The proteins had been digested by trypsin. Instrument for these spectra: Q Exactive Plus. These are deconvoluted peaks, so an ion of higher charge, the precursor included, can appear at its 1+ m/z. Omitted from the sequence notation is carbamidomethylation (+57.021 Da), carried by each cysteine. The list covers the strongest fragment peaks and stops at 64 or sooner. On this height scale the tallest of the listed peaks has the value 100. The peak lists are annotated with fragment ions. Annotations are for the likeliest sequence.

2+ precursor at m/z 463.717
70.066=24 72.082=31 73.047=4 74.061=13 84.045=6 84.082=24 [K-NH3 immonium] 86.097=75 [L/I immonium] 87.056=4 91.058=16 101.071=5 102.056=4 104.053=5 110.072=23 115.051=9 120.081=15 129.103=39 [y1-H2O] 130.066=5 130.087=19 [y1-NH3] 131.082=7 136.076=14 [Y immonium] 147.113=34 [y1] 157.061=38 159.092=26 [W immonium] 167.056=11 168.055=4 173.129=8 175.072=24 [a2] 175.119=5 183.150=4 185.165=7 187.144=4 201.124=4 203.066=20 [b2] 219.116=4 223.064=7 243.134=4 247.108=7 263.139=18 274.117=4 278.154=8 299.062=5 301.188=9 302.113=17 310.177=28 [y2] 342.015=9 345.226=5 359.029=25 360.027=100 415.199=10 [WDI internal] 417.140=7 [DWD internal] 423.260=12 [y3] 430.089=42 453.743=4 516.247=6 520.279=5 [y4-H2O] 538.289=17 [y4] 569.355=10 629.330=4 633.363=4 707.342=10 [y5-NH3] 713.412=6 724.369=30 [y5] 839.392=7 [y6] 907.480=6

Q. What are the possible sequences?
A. SDWDIYK
Probability: 99%

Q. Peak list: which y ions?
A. y1, y2, y3, y4, y5 and y6.

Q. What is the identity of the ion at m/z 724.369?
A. For m/z 724.369, the assignment is y5: the last 5 residues (WDIYK), charge 1+.

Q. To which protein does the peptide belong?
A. nitrate reductase (quinone) (narG, A0A0M7FS74), residues 822 to 828; the same sequence is also encoded elsewhere (other genes: 8).

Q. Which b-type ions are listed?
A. b2.